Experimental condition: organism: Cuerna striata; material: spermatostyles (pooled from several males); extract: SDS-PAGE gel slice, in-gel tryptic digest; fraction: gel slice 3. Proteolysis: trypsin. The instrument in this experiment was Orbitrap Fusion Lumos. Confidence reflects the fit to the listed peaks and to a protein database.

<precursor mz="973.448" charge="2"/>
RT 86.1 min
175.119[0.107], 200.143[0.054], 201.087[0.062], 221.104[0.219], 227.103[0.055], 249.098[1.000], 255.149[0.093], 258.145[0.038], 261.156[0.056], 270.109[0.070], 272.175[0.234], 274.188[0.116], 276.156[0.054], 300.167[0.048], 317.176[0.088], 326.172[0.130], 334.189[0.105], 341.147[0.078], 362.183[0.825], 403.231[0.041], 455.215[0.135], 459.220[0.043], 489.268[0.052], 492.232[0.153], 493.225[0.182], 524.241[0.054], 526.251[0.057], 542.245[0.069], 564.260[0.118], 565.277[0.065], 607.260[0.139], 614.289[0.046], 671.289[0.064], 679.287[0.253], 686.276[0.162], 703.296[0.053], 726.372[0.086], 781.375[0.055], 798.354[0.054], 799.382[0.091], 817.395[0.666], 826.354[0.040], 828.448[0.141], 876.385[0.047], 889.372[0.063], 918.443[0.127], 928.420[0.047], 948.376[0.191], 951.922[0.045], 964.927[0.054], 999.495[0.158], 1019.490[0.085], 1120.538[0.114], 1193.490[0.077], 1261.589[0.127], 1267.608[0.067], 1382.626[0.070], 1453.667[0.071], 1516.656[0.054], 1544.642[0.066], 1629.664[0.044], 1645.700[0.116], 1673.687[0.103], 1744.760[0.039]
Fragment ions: 221.10 a2 | 249.10 b2 | 258.15 y2-H2O | 276.16 y2 | 326.17 int(PLD) | 334.19 a3 | 362.18 b3 | 492.23 y4 | 493.23 b4 | 542.25 int(PLDSE) | 564.26 b5 | 607.26 y5 | 671.29 int(PLDSEE) | 679.29 b6 | 799.38 y7-H2O | 817.40 y7 | 826.35 b7 | 918.44 y8 | 964.93 precursor-NH3^2 | 1019.49 y9 | 1120.54 y10 | 1267.61 y11 | 1382.63 y12 | 1453.67 y13
Candidate sequences:
1) (pyro)-QHIMADFTTTPLDSEEK | 99%
Matched intensity: 59%; Backbone bonds with an ion: 12 of 16; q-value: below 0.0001; Observed mass: 1944.881 Da